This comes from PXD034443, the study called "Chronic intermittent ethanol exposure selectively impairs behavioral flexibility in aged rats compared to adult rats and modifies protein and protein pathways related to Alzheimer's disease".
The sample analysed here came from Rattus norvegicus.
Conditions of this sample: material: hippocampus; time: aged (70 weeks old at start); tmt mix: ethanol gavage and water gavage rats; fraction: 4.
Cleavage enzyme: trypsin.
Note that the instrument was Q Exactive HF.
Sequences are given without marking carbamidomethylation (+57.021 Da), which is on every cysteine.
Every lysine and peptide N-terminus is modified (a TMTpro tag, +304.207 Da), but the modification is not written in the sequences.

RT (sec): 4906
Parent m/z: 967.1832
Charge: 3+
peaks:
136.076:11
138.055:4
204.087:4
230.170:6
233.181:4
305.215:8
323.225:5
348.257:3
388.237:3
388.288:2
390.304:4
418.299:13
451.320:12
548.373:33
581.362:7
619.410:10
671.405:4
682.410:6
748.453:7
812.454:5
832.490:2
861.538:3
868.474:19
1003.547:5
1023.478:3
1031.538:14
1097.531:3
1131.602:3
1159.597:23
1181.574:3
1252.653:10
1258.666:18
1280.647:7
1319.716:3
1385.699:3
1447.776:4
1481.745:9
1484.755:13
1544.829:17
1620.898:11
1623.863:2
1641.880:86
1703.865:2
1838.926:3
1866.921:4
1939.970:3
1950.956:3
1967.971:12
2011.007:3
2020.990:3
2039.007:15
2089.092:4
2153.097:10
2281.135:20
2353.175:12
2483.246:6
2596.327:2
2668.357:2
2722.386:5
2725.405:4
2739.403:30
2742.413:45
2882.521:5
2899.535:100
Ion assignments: none made
Suggested sequence: unidentified
Neutral mass: 2898.528 Da